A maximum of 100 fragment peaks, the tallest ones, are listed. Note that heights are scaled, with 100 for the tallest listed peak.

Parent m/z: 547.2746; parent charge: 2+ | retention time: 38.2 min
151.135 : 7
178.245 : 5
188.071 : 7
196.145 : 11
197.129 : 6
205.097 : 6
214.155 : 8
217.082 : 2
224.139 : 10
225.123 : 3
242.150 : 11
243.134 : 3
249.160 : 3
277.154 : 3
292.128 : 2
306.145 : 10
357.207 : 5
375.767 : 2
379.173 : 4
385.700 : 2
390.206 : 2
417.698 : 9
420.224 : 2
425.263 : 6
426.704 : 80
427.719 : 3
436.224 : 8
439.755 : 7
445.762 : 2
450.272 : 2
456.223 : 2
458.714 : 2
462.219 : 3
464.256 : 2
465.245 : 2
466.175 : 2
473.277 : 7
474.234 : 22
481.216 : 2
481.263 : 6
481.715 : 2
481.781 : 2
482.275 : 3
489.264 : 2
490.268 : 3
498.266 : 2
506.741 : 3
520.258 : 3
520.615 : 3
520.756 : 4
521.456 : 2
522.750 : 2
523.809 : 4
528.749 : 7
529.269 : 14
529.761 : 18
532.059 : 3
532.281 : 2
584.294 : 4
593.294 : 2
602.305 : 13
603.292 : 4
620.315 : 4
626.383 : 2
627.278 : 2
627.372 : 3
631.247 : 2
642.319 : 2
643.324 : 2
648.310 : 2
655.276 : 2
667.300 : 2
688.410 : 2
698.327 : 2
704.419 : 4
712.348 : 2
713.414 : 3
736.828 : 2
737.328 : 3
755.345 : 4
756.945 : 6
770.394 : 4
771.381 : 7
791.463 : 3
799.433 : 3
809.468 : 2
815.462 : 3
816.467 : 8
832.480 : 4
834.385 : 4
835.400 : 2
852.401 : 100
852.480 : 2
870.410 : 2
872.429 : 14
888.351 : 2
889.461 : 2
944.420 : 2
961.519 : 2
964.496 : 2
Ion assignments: 205.097 is y(1) +W, 306.145 is y(2) +T, 474.234 is y(4) +PA, 698.327 is y(6) +SH, 755.345 is y(7) +G, 852.401 is y(8) +P, 426.704 is y(8)^2+, 242.150 is b(2) +QL, 620.315 is b(6), 889.461 is b(9) +PAT, 456.223 is y(4)-H2O, 834.385 is y(8)-H2O, 417.698 is y(8)-H2O^2+, 224.139 is b(2)-H2O, 225.123 is b(2)-NH3, 465.245 is b(5)-H2O, 602.305 is b(6)-H2O, 603.292 is b(6)-NH3, 770.394 is b(8)-H2O, 771.381 is b(8)-NH3, 385.700 is b(8)-H2O^2+, 872.429 is b(9)-NH3, 436.224 is b(9)-H2O^2+, 214.155 is a(2), 379.173 is internal PGSH
Proposed sequence: QLPGSHPATW
Est. probability: 99%
Runners-up: none
Chemical formula: C50H72N14O14
Monoisotopic mass: 1092.5352 Da
Mass error: -0.5 ppm
Cleavages seen: 6 of 9
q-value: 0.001
Protein: Tyrosine-protein kinase SYK (SYK, P43405)
Protein positions: 275-284
Taxon: Homo sapiens
Measured neutral mass: 1092.535 Da

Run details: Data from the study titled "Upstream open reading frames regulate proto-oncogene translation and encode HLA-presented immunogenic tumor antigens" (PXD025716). Organism of origin: Homo sapiens. Sample conditions: material: CD34-enriched hematopoietic progenitor cells from mobilized blood; clinical group: benign (no hematological malignancy); extract: HLA class I peptides (W6/32 immunoaffinity); method: nano-LC-MS/MS, Orbitrap Fusion Lumos, CID, positive. The peptides were analyzed without enzymatic digestion. For these spectra the fragmentation method was CID.